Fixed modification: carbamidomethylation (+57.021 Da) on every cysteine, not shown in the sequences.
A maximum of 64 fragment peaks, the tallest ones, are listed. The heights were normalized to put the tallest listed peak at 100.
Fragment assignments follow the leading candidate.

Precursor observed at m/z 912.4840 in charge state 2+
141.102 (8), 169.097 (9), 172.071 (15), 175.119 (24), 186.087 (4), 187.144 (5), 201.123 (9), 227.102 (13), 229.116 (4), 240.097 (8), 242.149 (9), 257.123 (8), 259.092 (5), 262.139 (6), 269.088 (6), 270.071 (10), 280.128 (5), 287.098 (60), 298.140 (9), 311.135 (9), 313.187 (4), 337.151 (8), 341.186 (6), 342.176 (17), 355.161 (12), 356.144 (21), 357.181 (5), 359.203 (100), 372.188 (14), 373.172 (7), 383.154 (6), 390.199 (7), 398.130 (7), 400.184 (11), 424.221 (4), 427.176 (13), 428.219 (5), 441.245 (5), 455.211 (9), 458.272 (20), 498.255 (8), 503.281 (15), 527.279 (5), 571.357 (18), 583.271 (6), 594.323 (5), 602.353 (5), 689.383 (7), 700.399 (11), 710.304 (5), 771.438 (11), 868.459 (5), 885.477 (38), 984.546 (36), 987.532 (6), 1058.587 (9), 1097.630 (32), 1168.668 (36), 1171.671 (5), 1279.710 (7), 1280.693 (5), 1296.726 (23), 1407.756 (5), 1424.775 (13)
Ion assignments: 175.119 = y1 +R, 359.203 = y3 +PS, 458.272 = y4 +V, 571.357 = y5 +L, 700.399 = y6 +E, 771.438 = y7 +A, 885.477 = y8 +N, 984.546 = y9 +V, 1097.630 = y10 +L, 1168.668 = y11 +A, 1296.726 = y12 +Q, 1424.775 = y13 +Q, 172.071 = b2 +GN, 287.098 = b3 +D, 400.184 = b4 +L, 342.176 = y3-NH3, 441.245 = y4-NH3, 868.459 = y8-NH3, 1279.710 = y12-NH3, 1407.756 = y13-NH3, 269.088 = b3-H2O, 270.071 = b3-NH3, 383.154 = b4-NH3, 710.304 = b7-NH3, 372.188 = a4, 186.087 = internal NA, 201.123 = internal DL-CO, 229.116 = internal DL, 242.149 = internal LQ, 257.123 = internal QQ, 313.187 = internal QAL
Putative peptide: GNDLQQALVNAELVPSR
P(correct): 99%
Modifications: none
Calculated mass: 1822.9537 Da
Backbone bonds with an ion: 14 of 16
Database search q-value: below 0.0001
Source protein: Tyrosine--tRNA ligase (tyrS, B4EWL6)
Taxon: Proteus mirabilis
Residues the ladder does not order: G1-N2, P15-S16

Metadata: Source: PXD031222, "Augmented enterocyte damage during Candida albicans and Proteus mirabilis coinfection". The study covers Candida albicans and Proteus mirabilis HI4320. Experimental condition: strain: HI4320; medium: KBM cell culture medium; treatment: none (unconditioned medium); time: 5 h. The protease here was trypsin. Instrument: Q Exactive HF.